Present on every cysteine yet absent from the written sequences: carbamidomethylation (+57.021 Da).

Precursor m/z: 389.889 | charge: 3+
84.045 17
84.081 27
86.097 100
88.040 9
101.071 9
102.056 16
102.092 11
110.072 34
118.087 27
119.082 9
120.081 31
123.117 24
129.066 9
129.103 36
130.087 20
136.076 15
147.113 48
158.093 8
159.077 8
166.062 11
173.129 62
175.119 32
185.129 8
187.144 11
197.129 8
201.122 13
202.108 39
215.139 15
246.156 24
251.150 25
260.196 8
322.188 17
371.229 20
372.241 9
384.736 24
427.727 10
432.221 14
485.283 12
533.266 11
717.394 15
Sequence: SLLHALTGEAR
Match probability: 99%
Molecular formula: C50H86N16O16; Calculated mass: 1166.6408 Da; Bonds covered: 7 of 10; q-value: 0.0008; Order not fixed by the main ion series: S1-L2, A5-L6, G8-E9
Peak assignments:
- imm(E-18), 84.05
- imm(L/I), 86.10
- imm(E), 102.06
- imm(H), 110.07
- y_1-17, 158.09
- a_2, 173.13
- y_1, 175.12
- b_2, 201.12
- y_2, 246.16
- int. LHA, 322.19
- y_8^2, 427.73
- y_4, 432.22
- y_5, 533.27
- y_7, 717.39

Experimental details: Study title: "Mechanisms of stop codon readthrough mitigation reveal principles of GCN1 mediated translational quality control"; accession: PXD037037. Species listed for the study: Caenorhabditis elegans and Homo sapiens. Proteins were subjected to digestion with trypsin. The instrument was Q Exactive HF, and the fragmentation method was HCD.